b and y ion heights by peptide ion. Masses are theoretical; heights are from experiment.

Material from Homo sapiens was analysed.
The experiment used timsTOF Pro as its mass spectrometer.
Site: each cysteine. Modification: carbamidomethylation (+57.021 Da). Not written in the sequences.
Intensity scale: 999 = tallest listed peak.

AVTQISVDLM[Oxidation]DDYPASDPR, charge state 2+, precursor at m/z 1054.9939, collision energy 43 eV
272.160	351	b3
272.172	455	y2
387.199	854	y3
400.219	448	b4
474.231	296	y4
513.303	999	b5
545.268	296	y5
600.335	331	b6
642.321	393	y6
699.404	145	b7
805.384	379	y7
814.430	296	b8
920.411	234	y8
927.515	317	b9
1035.438	351	y9
1182.473	289	y10
1189.577	83	b11
1295.557	227	y11
1304.604	331	b12
1410.584	365	y12
1509.653	76	y13
1596.685	207	y14
1635.757	172	b15

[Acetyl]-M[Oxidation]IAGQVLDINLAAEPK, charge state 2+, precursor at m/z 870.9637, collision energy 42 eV
244.166	660	y2
303.137	580	b2
373.208	366	y3
374.174	205	b3
431.196	999	b4
444.245	598	y4
515.282	455	y5
559.254	526	b5
628.366	250	y6
658.323	839	b6
742.409	107	y7
771.407	392	b7
855.493	437	y8
886.434	580	b8
970.520	455	y9
999.518	214	b9
1083.604	401	y10
1182.673	277	y11
1226.645	98	b11
1310.731	241	y12
1367.753	348	y13
1368.719	259	b13
1438.790	196	y14

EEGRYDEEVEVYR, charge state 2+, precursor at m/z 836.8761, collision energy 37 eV
338.182	763	y2
437.251	719	y3
472.215	655	b4
635.278	140	b5
665.362	644	y5
750.305	999	b6
794.404	247	y6
923.447	516	y7
1008.391	118	b8
1236.501	559	b10

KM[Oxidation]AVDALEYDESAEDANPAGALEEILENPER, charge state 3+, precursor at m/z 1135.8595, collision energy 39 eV
401.214	999	y3
446.243	107	b4
515.257	542	y4
561.270	161	b5
632.307	317	b6
641.287	306	b11 2+
644.300	634	y5
720.322	381	b13 2+
745.391	269	b7
757.384	430	y6
769.396	381	y14 2+
826.418	129	y15 2+
870.468	532	y7
874.434	177	b8
877.875	596	b16 2+
919.450	430	y17 2+
934.896	322	b17 2+
983.423	376	b18 2+
999.511	269	y8
1018.941	344	b19 2+
1037.497	54	b9
1047.452	258	b20 2+
1063.006	398	y20 2+
1082.971	269	b21 2+
1127.527	145	y21 2+
1128.553	156	y9
1139.513	338	b22 2+
1204.034	236	b23 2+
1241.637	134	y10
1266.572	290	y23 2+
1268.555	290	b24 2+
1281.567	236	b11
1312.674	134	y11
1325.097	183	b25 2+
1368.599	113	b12
1369.696	344	y12
1381.639	193	b26 2+
1439.636	269	b13
1440.733	226	y13
1446.161	526	b27 2+
1503.182	188	b28 2+
1537.786	247	y14
1651.829	107	y15

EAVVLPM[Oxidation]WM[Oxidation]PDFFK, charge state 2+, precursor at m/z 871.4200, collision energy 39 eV
201.087	754	b2
294.181	88	y2
300.155	999	b3
399.224	902	b4
441.250	333	y3
512.308	955	b5
653.329	394	y5
756.396	105	b7
800.365	114	y6
986.444	96	y7
1089.511	96	b9
1230.532	683	y9
1343.616	762	y10
1595.727	219	b13

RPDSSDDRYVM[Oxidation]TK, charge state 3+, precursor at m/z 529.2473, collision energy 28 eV
248.160	398	y2
329.643	576	b6 2+
369.188	278	b3
395.196	519	y3
407.218	341	y6 2+
456.220	278	b4
464.731	373	y7 2+
465.207	550	b8 2+
494.264	158	y4
543.252	341	b5
546.739	506	b9 2+
596.273	999	b10 2+
609.277	367	y10 2+
657.328	253	y5
658.279	461	b6
669.791	322	b11 2+
715.317	164	y12 2+
773.306	430	b7
1332.574	145	y11

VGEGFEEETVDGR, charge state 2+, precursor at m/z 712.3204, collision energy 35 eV
232.140	304	y2
286.140	309	b3
343.161	140	b4
347.167	272	y3
446.236	132	y4
490.230	225	b5
547.283	611	y5
619.272	90	b6
676.326	283	y6
748.315	103	b7
805.369	999	y7
877.357	177	b8
934.411	708	y8
978.405	63	b9
1081.480	74	y9
1138.501	235	y10
1192.500	29	b11
1267.544	153	y11
1324.565	29	y12

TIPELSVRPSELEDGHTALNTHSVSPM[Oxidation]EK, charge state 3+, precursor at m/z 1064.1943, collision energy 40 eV
276.155	999	y2
520.244	752	y4
607.276	876	y5
966.987	679	b18 2+
1023.529	629	b19 2+
1031.483	259	y9
1199.604	382	b22 2+
1292.654	679	b24 2+
1319.132	333	y24 2+
1336.170	321	b25 2+
1488.722	493	y27 2+

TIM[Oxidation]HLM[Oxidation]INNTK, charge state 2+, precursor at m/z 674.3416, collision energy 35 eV
215.139	411	b2
248.160	436	y2
362.174	398	b3
362.203	999	y3
476.246	828	y4
499.233	297	b4
589.330	386	y5
612.317	297	b5
736.366	632	y6
759.353	253	b6
849.450	278	y7
872.437	702	b7
986.480	341	b8
986.509	63	y8
1100.523	259	b9
1133.544	461	y9

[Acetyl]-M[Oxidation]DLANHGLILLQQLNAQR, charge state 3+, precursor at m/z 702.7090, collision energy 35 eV
303.178	164	y2
305.080	250	b2
374.215	107	y3
399.166	217	b7 2+
418.164	125	b3
455.708	156	b8 2+
485.775	171	y8 2+
488.258	634	y4
489.201	186	b4
512.250	179	b9 2+
568.792	146	b10 2+
601.342	370	y5
655.401	199	y11 2+
729.400	368	y6
740.303	100	b6
752.441	181	y13 2+
797.325	138	b7
809.935	26	b14 2+
844.981	146	y15 2+
857.459	999	y7
910.409	220	b8
959.037	158	y17 2+
970.543	166	y8
1023.493	151	b9
1083.627	158	y9
1136.577	186	b10
1196.711	61	y10
1249.661	64	b11
1366.817	28	y12
1377.719	59	b12